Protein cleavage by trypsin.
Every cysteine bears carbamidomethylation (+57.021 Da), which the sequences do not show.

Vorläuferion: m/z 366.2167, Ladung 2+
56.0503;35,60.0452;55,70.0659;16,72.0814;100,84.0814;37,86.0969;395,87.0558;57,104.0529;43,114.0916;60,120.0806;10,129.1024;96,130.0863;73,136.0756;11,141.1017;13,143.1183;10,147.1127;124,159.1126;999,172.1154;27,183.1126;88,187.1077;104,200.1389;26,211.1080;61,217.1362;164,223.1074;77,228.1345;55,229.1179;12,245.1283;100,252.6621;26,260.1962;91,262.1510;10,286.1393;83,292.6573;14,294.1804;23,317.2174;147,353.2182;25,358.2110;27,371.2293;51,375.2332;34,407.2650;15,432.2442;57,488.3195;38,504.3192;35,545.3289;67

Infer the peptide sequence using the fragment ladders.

The precursor, m/z 366.2167 with charge state 2+, has neutral mass 730.419 Da.

Reading the y ions from the C-terminus, with water plus a proton (19.018) as the start:
y1 147.1127: +128.0949 = K
y2 260.1962: +113.0835 = L/I
y3 317.2174: +57.0212 = G
y4 432.2442: +115.0268 = D
y5 545.3289: +113.0847 = L/I
Spacing between the final y ion and MH+: 186.10 = a gap that could be W, or S + V

What the steps support is [gap 186.10]LDGLK; they leave the rest open. Each L may be isoleucine.

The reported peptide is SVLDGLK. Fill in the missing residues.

186.10: SV, 186.100 by calculation
Peptide mass: 730.423 Da (calculated).

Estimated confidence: 0.90
Assigned peaks: a2 at 159.1126; imm. L/I at 86.0969; y3 at 317.2174; y1 at 147.1127; b2 at 187.1077; imm. V at 72.0814; y1-H2O at 129.1024; y2 at 260.1962; int(LDG) at 286.1393; y1-NH3 at 130.0863; y5 at 545.3289; y4 at 432.2442; a1 at 60.0452; imm. K-NH3 at 84.0814; int(LD) at 229.1179